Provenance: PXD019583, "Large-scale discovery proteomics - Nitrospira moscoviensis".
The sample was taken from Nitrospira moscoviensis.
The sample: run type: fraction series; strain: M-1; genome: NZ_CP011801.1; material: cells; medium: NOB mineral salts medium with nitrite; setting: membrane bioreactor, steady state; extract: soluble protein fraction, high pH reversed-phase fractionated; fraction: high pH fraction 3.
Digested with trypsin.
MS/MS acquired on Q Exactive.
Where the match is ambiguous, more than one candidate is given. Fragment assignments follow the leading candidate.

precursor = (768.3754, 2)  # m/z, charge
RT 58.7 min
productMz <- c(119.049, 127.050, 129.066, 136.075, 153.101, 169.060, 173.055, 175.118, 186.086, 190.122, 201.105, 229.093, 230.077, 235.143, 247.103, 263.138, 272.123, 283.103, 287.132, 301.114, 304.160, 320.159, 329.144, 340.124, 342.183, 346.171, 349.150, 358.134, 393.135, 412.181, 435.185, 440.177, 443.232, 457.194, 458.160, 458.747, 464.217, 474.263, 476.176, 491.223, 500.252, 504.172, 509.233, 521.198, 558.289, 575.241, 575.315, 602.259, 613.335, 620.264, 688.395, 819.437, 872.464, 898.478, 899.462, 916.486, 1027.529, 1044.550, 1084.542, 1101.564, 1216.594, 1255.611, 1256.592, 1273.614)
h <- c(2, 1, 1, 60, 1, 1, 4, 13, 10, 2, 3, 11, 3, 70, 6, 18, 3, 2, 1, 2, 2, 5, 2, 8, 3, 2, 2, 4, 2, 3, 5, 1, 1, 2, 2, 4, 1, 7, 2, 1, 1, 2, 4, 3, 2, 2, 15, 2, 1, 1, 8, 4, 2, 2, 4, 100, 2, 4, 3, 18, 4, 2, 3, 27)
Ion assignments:
* 136.075 = immonium Y
* 173.055 = int(GD)
* 175.118 = y1
* 186.086 = int(GQ)
* 230.077 = int(GDG)
* 235.143 = a2
* 263.138 = b2
* 272.123 = int(VGD)
* 287.132 = y2-NH3
* 301.114 = int(DGQ)
* 304.160 = y2
* 320.159 = b3
* 329.144 = int(VGDG)
* 342.183 = int(PMI)
* 358.134 = int(GDGQ)
* 435.185 = b4
* 443.232 = int(PMIT)
* 458.747 = y8 2+
* 474.263 = y4
* 500.252 = int(PMITG)
* 558.289 = y5-NH3
* 575.315 = y5
* 602.259 = b6-H2O
* 613.335 = int(PMITGL)
* 620.264 = b6
* 688.395 = y6
* 819.437 = y7
* 898.478 = y8-H2O
* 899.462 = y8-NH3
* 916.486 = y8
* 1044.550 = y9
* 1084.542 = y10-NH3
* 1101.564 = y10
* 1216.594 = y11
* 1255.611 = y12-H2O
* 1256.592 = y12-NH3
* 1273.614 = y12
Match: YVGDGQPMITGLER
Match probability: 99%
Modified residues: none; Chemical formula: C66H106N18O22S; Calculated monoisotopic mass: 1534.7450 Da; Precursor error: -5.7 ppm; Explained intensity: 85%; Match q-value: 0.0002; Protein match: Small ribosomal subunit protein uS8 (rpsH, A0A0K2G9M0); Protein positions: 65-78; Taxon: Nitrospira moscoviensis; Neutral mass: 1534.736 Da; Order not shown by the fragments: Y1-V2, G11-L12